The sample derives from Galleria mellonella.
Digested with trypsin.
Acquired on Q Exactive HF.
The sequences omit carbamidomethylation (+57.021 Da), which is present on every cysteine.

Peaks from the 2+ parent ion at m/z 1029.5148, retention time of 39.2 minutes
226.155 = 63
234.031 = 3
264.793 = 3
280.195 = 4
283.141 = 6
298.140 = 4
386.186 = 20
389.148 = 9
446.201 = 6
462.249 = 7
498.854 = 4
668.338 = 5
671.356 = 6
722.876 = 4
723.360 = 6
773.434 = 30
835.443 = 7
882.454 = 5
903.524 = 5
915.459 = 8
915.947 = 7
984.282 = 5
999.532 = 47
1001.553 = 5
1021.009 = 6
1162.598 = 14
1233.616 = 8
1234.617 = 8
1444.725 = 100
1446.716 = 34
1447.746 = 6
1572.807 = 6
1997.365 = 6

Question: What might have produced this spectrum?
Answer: LDCPKPNAYPEPTITWR [very high]

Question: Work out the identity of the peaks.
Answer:
y3: 462.249
y6: 773.434
y8: 999.532
y9: 1162.598
y10: 1233.616
y12: 1444.725
y12++: 722.876
y13: 1572.807
y14++: 835.443
y15++: 915.459
b3: 389.148
precursor-NH3++: 1021.009
PK internal: 226.155
PNA internal: 283.141
CPK internal: 386.186
PKPNAY internal: 671.356
y10 isotope: 1234.617